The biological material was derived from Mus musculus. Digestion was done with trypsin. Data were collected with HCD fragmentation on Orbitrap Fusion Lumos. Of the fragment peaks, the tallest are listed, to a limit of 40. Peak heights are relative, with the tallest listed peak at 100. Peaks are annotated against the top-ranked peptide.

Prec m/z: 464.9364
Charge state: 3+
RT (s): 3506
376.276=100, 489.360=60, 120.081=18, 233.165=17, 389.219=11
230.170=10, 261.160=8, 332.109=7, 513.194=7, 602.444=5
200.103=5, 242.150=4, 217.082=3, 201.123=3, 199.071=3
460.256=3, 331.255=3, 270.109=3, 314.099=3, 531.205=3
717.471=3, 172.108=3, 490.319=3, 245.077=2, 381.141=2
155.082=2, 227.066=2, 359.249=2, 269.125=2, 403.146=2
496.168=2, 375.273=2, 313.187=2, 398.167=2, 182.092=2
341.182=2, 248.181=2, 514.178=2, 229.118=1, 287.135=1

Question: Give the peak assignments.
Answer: 376.276 (y1); 489.360 (y2); 602.444 (y3); 717.471 (y4); 261.160 (b2); 389.219 (b3); 460.256 (b4); 359.249 (y1-NH3); 233.165 (a2); 172.108 (internal-QA-CO); 199.071 (internal-SE-H2O); 200.103 (internal-QA); 201.123 (internal-DL-CO); 217.082 (internal-SE); 227.066 (internal-ED-H2O); 229.118 (internal-DL); 242.150 (internal-LQ); 245.077 (internal-ED); 269.125 (internal-QAS-H2O); 287.135 (internal-QAS); 313.187 (internal-LQA); 314.099 (internal-SED-H2O); 332.109 (internal-SED); 403.146 (internal-ASED); 120.081 (Imm-F); 230.170 (cleaved tag)

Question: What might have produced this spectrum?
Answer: FLQASEDLLK[+229.1629]
Assignment confidence: high, 99%
Also possible: none close

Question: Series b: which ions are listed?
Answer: b2, b3 and b4.